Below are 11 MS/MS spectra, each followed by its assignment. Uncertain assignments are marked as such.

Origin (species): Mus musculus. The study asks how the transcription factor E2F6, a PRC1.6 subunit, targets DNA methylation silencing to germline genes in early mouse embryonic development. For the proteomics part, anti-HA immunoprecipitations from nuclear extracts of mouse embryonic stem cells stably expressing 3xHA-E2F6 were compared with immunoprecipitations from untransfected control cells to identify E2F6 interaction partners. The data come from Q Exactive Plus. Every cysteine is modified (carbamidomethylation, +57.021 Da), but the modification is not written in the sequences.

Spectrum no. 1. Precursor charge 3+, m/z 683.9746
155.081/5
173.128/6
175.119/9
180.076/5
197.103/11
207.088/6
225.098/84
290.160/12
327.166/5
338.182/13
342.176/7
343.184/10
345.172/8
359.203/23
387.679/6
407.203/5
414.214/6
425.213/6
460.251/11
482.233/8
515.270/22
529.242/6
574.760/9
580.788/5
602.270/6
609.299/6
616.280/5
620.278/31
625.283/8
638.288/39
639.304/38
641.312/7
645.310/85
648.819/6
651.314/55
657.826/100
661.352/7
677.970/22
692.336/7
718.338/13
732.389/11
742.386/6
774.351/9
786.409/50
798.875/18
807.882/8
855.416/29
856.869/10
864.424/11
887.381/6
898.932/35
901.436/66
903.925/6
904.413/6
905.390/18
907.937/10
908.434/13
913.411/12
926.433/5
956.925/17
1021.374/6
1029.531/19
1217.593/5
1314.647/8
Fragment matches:
175.12 y1 +R
359.20 y3 +PS
460.25 y4 +T
343.18 y6^2+ +PQ
786.41 y7 +T
901.44 y8 +D
1029.53 y9 +K
515.27 y9^2+
580.79 y10^2+ +M
1217.59 y11 +G
609.30 y11^2+
1314.65 y12 +P
657.83 y12^2+
856.87 y16^2+
913.41 y17^2+ +L
956.93 y18^2+ +S
225.10 b2 +HS
338.18 b3 +L
425.21 b4 +S
482.23 b5 +G
1021.37 b10
342.18 y3-NH3
648.82 y12-H2O^2+
692.34 y13-H3PO4^2+
807.88 y16-H3PO4^2+
864.42 y17-H3PO4^2+
907.94 y18-H3PO4^2+
207.09 b2-H2O
407.20 b4-H2O
638.29 b7-H3PO4
197.10 a2
651.31 precursor-H3PO4^3+
677.97 precursor-H2O^3+
155.08 int. PG
327.17 int. TPQ
345.17 int. KDT
414.21 int. PGMK
529.24 int. PGMKD
908.43 y18-H3PO4^2+ isotope
Assignment: HSLSGSS[Phospho]PGMKDTPQTPSR
Confidence: fairly confident
Could also be: HSLSGS[Phospho]SPGMKDTPQTPSR (doubtful)
These differ only in where the modification sits.
Formula: C80H133N26O33PS
Cleavages seen: 15 of 18
Source protein: Serine/arginine repetitive matrix protein 2 (Srrm2, Q8BTI8)
Protein positions: 1413-1431

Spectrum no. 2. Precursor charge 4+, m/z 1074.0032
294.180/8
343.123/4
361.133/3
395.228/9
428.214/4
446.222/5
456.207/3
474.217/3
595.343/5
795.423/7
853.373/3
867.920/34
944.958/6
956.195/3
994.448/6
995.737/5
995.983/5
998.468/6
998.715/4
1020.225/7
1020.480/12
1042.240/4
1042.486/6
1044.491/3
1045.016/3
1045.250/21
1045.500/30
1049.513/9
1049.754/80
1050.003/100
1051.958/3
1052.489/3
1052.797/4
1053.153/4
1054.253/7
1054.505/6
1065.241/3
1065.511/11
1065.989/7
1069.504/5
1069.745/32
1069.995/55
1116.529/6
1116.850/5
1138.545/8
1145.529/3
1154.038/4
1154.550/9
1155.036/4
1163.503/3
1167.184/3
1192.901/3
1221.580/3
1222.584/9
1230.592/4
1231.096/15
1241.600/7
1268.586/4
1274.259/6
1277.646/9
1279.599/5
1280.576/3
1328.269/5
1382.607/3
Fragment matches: none
Assignment: unknown

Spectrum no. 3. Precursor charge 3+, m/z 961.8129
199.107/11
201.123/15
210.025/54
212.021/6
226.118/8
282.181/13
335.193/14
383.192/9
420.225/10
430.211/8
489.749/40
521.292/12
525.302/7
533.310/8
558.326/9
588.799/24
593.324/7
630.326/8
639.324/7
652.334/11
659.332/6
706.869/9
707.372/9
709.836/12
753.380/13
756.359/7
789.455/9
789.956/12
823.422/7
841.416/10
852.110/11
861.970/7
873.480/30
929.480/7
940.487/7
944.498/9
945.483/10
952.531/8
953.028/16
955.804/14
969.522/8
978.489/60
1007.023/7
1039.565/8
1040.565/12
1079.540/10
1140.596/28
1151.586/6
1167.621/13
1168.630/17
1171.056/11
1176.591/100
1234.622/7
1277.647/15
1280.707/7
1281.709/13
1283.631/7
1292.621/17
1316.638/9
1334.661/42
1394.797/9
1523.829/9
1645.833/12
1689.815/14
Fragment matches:
335.19 y3 +STK
521.29 y5 +SV
652.33 y6 +M
753.38 y7 +T
978.49 y9 +PQ
489.75 y9^2+
1079.54 y10 +T
1176.59 y11 +P
588.80 y11^2+
1277.65 y12 +T
639.32 y12^2+
1334.66 y13 +G
1645.83 y16 +PTL
823.42 y16^2+
1171.06 y22^2+
1292.62 y25^2+ +GSV
201.12 b2 +LS
873.48 b9
1316.64 y13-H2O
282.18 b3-H2O
525.30 b6-H2O
952.53 b10-H2O
1140.60 b12-H3PO4
709.84 b14-H2O^2+
1689.82 b17-H2O
955.80 precursor-H2O^3+
199.11 int. TP
226.12 int. PQ
Assignment: LSVGSVSSRPS[Phospho]TPTLGTPTPQTMSVSTK
Confidence: tentative
Could also be: LSVGSVSSRPST[Phospho]PTLGTPTPQTMSVSTK (doubtful); LSVGSVS[Phospho]SRPSTPTLGTPTPQTMSVSTK (doubtful); LSVGSVSS[Phospho]RPSTPTLGTPTPQTMSVSTK (doubtful)
These differ only in where the modification sits.
Source protein: Transcription initiation factor TFIID subunit 9 (Taf9, Q8VI33)
Protein positions: 148-175

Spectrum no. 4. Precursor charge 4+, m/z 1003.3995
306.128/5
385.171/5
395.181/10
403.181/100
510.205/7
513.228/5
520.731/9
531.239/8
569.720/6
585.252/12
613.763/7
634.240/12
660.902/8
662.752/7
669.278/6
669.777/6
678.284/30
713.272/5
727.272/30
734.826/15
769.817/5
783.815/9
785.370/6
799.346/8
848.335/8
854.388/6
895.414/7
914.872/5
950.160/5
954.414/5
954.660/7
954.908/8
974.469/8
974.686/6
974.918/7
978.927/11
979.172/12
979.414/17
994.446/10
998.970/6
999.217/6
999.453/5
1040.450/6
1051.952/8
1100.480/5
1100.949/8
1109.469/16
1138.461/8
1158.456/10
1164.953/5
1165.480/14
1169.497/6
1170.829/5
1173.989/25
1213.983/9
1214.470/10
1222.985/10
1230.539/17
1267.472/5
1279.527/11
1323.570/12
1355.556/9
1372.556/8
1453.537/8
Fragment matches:
306.13 y3 +SAE
403.18 y4 +P
531.24 y5 +Q
974.47 y9
895.41 y16^2+
1100.95 y19^2+ +DES[Phospho]
1158.46 y20^2+ +D
1222.99 y21^2+ +E
1279.53 y22^2+ +I
1372.56 y24^2+ +GE
395.18 b3 +WAH
510.21 b4 +D
785.37 b6 +KF
569.72 b9^2+ +S[Phospho]GE
1267.47 b10 +E
634.24 b10^2+
662.75 b11^2+ +G
1453.54 b12 +E
727.27 b12^2+
783.82 b13^2+ +I
848.34 b14^2+ +E
385.17 y4-H2O
513.23 y5-H2O
994.45 y18-H3PO4^2+
1051.95 y19-H3PO4^2+
1109.47 y20-H3PO4^2+
1173.99 y21-H3PO4^2+
1213.98 y21-H2O^2+
1214.47 y21-NH3^2+
1230.54 y22-H3PO4^2+
1323.57 y24-H3PO4^2+
854.39 b7-H3PO4
1040.45 b9-H3PO4
520.73 b9-H3PO4^2+
1169.50 b10-H3PO4
585.25 b10-H3PO4^2+
613.76 b11-H3PO4^2+
1355.56 b12-H3PO4
678.28 b12-H3PO4^2+
734.83 b13-H3PO4^2+
799.35 b14-H3PO4^2+
Assignment: WAHDKFS[Phospho]GEEGEIEDDES[Phospho]GTENREEKDSLQPSAE
Confidence: fairly confident
Could also be: WAHDKFS[Phospho]GEEGEIEDDESGT[Phospho]ENREEKDSLQPSAE (doubtful)
These differ only in where the modification sits.
Formula: C159H238N44O74P2
Cleavages seen: 15 of 33
Source protein: Thyroid hormone receptor-associated protein 3 (Thrap3, Q569Z6)
Protein positions: 918-951

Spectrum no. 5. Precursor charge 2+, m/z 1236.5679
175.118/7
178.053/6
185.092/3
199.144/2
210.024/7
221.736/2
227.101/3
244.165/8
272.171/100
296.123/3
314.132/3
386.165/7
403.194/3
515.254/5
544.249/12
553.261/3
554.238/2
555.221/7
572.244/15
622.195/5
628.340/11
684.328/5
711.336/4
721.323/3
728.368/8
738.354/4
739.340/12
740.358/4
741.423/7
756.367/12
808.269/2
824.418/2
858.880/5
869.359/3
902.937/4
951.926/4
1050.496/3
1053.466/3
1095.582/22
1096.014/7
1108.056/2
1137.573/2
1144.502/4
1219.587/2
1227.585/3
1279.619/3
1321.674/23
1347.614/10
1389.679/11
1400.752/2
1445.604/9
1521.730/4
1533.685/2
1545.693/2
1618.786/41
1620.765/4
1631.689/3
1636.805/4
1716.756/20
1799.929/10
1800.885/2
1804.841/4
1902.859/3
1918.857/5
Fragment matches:
175.12 y1 +R
272.17 y2 +P
515.25 y4 +QD
628.34 y5 +L
741.42 y6 +I
1095.58 y9 +PQE
1321.67 y11 +PE
1716.76 y14 +PMS[Phospho]
858.88 y14^2+
1902.86 y15 +W
951.93 y15^2+
1144.50 y19^2+
756.37 b7
1521.73 y13-H3PO4
1618.79 y14-H3PO4
1804.84 y15-H3PO4
902.94 y15-H3PO4^2+
553.26 b6-NH3
738.35 b7-H2O
739.34 b7-NH3
1053.47 b10-H3PO4
728.37 a7
185.09 int. PS
227.10 int. PE
386.17 int. PSSN
572.24 int. PSSNW
622.20 int. PMS[Phospho]PE
Assignment: LAPSSNWPMS[Phospho]PEPQEILQDPR
Confidence: confident
Formula: C105H163N28O37PS
Cleavages seen: 10 of 20
Source protein: Zinc finger and SCAN domain-containing protein 10 (Zscan10, Q3URR7)
Protein positions: 197-217

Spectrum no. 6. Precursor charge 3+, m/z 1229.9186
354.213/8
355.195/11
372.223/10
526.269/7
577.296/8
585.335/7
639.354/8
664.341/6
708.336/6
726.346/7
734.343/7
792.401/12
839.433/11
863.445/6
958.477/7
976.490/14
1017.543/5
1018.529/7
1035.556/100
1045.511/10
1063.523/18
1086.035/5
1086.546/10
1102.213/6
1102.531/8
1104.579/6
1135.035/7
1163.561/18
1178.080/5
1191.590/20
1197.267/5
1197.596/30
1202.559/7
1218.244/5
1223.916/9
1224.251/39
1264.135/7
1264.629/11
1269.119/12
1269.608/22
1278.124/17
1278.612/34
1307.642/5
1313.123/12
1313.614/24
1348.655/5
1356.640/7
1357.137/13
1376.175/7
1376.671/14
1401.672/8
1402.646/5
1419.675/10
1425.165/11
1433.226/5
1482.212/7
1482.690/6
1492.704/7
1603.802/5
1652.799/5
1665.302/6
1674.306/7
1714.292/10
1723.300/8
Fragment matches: none
Assignment: no peptide assigned

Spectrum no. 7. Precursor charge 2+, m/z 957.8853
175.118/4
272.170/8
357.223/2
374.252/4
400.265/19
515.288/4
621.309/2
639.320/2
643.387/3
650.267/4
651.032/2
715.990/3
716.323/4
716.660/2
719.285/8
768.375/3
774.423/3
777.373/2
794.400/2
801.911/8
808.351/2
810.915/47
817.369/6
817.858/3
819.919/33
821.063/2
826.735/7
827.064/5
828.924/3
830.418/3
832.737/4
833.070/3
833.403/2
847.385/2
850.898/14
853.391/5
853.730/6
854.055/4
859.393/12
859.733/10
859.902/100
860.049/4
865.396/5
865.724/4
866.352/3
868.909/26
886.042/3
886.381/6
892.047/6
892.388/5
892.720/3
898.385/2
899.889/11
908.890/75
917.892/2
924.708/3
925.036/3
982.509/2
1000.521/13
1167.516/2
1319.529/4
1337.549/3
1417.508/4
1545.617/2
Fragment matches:
175.12 y1 +R
272.17 y2 +P
400.27 y3 +K
515.29 y4 +D
643.39 y5 +K
774.42 y6 +M
1000.52 y8 +PE
1167.52 y9 +S[Phospho]
357.22 b3 +LSR
982.51 y8-H2O
650.27 b6-H3PO4
1417.51 b12-H3PO4
1545.62 b13-H3PO4
908.89 precursor-H3PO4^2+
Assignment: LSRS[Phospho]GS[Phospho]S[Phospho]PEMKDKPR
Confidence: leaning
Could also be: LS[Phospho]RSGS[Phospho]S[Phospho]PEMKDKPR (doubtful); LS[Phospho]RS[Phospho]GSS[Phospho]PEMKDKPR (doubtful)
These differ only in where the modification sits.
Source protein: Serine/arginine repetitive matrix protein 2 (Srrm2, Q8BTI8)
Protein positions: 1551-1565

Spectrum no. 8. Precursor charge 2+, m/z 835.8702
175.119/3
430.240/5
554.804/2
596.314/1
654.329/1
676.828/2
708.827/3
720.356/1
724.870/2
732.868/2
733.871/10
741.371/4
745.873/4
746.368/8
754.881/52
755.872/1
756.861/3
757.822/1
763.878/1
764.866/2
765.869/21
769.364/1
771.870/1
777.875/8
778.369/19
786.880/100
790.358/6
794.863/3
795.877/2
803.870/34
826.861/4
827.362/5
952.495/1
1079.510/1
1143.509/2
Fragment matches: none
Assignment: unassigned

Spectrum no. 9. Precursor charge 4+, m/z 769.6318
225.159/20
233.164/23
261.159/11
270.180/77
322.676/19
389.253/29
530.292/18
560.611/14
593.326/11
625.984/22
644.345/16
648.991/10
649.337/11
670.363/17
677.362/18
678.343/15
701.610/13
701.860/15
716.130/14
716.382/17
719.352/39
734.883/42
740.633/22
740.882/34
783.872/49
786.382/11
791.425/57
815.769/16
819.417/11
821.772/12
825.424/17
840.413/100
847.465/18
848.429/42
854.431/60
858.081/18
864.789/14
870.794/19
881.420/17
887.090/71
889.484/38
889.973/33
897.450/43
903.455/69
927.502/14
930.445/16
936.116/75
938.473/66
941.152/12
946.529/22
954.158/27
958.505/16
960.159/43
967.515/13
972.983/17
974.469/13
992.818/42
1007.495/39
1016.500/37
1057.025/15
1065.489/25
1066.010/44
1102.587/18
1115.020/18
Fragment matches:
644.35 y5
322.68 y5^2+
783.87 y12^2+
840.41 y13^2+ +L
560.61 y13^3+
938.47 y15^2+ +PV
625.98 y15^3+
1065.49 y17^2+ +SS[Phospho]
1115.02 y18^2+ +V
786.38 y19^3+ +K
858.08 y21^3+ +SQ
887.09 y22^3+ +S
936.12 y23^3+ +F
992.82 y25^3+ +GL
270.18 b3 +VGL
847.47 b8
946.53 b9 +V
670.36 y11-H3PO4^2+
734.88 y12-H3PO4^2+
791.43 y13-H3PO4^2+
889.48 y15-H3PO4^2+
972.98 y16-H3PO4^2+
1016.50 y17-H3PO4^2+
1102.59 b11-H3PO4
233.16 int. LF-CO
261.16 int. LF
889.97 y15-H3PO4^2+ isotope
Assignment: VGLFSSQKVSS[Phospho]PVLETVQQRT[Phospho]PSRER
Confidence: leaning
Could also be: VGLFSSQKVSS[Phospho]PVLET[Phospho]VQQRTPSRER (doubtful)
These differ only in where the modification sits.
Source protein: Serine/arginine repetitive matrix protein 2 (Srrm2, Q8BTI8)
Protein positions: 1350-1375

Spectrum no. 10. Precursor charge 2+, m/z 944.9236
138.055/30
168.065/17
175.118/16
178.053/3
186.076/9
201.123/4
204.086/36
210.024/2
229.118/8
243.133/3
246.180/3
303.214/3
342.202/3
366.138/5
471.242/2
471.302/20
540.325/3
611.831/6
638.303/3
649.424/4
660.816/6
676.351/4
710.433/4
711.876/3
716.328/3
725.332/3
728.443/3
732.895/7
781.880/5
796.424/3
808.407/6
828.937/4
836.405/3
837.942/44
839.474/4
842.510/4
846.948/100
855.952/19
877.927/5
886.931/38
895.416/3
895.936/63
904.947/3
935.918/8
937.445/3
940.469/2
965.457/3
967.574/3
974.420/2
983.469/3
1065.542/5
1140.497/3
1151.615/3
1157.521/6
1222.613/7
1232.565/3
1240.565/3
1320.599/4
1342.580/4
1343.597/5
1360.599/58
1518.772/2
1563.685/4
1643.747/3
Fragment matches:
175.12 y1 +R
303.21 y2 +K
471.30 y4 +PA
638.30 y5 +S[Phospho]
808.41 y7 +GL
937.45 y8 +E
1065.54 y9 +K
229.12 b2 +EV
342.20 b3 +I
471.24 b4 +E
540.33 y5-H3PO4
710.43 y7-H3PO4
839.47 y8-H3PO4
967.57 y9-H3PO4
725.33 y13-H3PO4^2+
781.88 y14-H3PO4^2+
983.47 b9-H3PO4
201.12 a2
895.94 precursor-H3PO4^2+
935.92 precursor-H2O^2+
Assignment: EVIEAS[Phospho]DKEGLS[Phospho]PAKR
Confidence: confident
Formula: C73H127N21O33P2
Cleavages seen: 10 of 15
Source protein: Serine/threonine-protein kinase PRP4 homolog (Prp4k, Q61136)
Protein positions: 83-98

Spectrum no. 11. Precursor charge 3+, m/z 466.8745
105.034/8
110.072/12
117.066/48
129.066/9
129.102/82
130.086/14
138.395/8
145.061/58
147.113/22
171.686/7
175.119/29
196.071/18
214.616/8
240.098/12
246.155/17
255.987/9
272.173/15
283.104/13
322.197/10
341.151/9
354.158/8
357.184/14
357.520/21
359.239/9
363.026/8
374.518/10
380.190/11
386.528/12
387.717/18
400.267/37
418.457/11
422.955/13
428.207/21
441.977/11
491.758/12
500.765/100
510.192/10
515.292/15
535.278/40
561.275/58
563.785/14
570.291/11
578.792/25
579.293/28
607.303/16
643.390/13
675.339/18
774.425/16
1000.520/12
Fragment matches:
175.12 y1 +R
272.17 y2 +P
400.27 y3 +K
515.29 y4 +D
643.39 y5 +K
322.20 y5^2+
774.43 y6 +M
387.72 y6^2+
1000.52 y8 +PE
500.77 y8^2+
145.06 b2 +SG
491.76 y8-H2O^2+
535.28 y9-H3PO4^2+
578.79 y10-H3PO4^2+
607.30 y11-H3PO4^2+
117.07 a2
579.29 y10-H3PO4^2+ isotope
Assignment: SGSS[Phospho]PEMKDKPR
Confidence: confident
Formula: C53H92N17O23PS
Cleavages seen: 8 of 11
Source protein: Serine/arginine repetitive matrix protein 2 (Srrm2, Q8BTI8)
Protein positions: 1554-1565